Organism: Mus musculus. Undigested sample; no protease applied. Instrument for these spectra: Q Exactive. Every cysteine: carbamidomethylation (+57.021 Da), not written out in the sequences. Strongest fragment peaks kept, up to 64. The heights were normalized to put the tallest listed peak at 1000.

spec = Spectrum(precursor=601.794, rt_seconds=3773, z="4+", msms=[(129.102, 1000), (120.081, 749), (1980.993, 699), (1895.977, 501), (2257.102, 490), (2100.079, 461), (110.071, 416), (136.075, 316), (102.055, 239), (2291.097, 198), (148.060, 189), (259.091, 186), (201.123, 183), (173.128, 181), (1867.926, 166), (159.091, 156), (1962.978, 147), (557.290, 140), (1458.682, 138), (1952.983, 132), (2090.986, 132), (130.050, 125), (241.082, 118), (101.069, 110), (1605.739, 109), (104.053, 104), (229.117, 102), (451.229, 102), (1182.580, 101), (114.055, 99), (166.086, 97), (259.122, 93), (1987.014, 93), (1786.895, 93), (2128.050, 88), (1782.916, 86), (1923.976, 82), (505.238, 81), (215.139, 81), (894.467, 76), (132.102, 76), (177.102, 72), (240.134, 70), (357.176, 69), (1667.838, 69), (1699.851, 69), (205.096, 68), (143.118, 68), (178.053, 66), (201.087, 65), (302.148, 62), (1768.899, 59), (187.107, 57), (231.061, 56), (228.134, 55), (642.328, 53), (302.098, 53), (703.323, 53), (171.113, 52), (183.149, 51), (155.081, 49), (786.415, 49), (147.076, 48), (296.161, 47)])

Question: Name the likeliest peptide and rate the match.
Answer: (ac)-ASLKDLEGKWRLMESHGFEE
P(correct): 99%

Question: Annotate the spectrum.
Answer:
102.055,imm E
104.053,imm M
110.071,imm H
114.055,b1
120.081,imm F
130.050,y1-18
148.060,y1
159.091,imm W
173.128,int SL-28
177.102,int GF-28
201.087,b2
201.123,int SL
205.096,int GF
229.117,int DL
259.091,y2-18
296.161,b3-18
557.290,b5
1605.739,y13
1699.851,b14
1768.899,b15-18
1786.895,b15
1895.977,a16
1923.976,b16
1952.983,a17
1962.978,b17-18
1980.993,b17
2090.986,y17
2128.050,b18
2257.102,b19
2291.097,y19

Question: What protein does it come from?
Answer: Fatty acid-binding protein 5 (Fabp5, Q05816), residues 2 to 21.

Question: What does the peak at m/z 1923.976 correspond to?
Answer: The annotation at m/z 1923.976 is b16, which stands for the first 16 residues (ASLKDLEGKWRLMESH), charge 1+.